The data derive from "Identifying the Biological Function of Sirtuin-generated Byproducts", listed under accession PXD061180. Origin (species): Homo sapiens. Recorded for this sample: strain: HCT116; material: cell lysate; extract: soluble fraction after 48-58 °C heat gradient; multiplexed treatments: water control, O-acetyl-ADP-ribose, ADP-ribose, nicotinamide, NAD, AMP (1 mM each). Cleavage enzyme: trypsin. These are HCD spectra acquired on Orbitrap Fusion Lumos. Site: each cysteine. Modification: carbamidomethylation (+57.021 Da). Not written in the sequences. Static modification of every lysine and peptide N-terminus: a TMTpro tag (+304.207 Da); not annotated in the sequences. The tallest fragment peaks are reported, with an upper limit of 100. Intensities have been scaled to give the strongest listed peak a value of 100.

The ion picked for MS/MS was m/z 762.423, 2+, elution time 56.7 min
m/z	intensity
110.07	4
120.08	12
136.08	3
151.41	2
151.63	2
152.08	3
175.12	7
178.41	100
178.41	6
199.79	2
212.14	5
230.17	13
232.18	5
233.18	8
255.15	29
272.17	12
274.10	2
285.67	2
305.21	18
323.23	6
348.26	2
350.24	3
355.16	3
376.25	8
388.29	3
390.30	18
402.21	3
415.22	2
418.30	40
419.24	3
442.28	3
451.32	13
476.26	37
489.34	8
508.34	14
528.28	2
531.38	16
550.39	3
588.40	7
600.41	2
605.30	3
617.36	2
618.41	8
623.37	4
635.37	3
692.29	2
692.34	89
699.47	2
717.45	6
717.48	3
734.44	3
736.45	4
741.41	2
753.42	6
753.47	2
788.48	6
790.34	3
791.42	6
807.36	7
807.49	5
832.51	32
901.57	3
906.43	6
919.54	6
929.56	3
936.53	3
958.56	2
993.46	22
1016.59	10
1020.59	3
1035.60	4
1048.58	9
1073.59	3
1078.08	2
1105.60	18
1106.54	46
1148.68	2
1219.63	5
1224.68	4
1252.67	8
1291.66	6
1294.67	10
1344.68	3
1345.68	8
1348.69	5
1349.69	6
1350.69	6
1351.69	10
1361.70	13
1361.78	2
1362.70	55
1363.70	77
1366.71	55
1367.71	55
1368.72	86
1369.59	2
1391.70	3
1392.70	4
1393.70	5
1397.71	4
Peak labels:
* 120.08 = immonium F
* 175.12 = y1
* 255.15 = y2-17
* 272.17 = y2
* 274.10 = int. SEG
* 305.21 = intact tag
* 390.30 = a1
* 402.21 = y3-17
* 415.22 = int. LSVD
* 418.30 = b1
* 419.24 = y3
* 476.26 = y4
* 531.38 = b2
* 600.41 = b3-18
* 605.30 = y5
* 618.41 = b3
* 692.34 = y6
* 699.47 = b4-18
* 717.48 = b4
* 753.42 = precursor-18(2+)
* 790.34 = y7-17
* 807.36 = y7
* 832.51 = b5
* 906.43 = y8
* 919.54 = b6
* 993.46 = y9
* 1020.59 = a7
* 1048.58 = b7
* 1105.60 = b8
* 1106.54 = y10
* 1224.68 = a9
* 1252.67 = b9
Assignment: ILSVDSEGFPR
Conf.: 99%
Calculated mass: 1522.8316 Da; Matched intensity: 40%; From protein: Integrator complex assembly factor BRAT1 (BRAT1, Q6PJG6); Position in protein: 599-609; Species: Homo sapiens; Precursor neutral mass: 1522.831 Da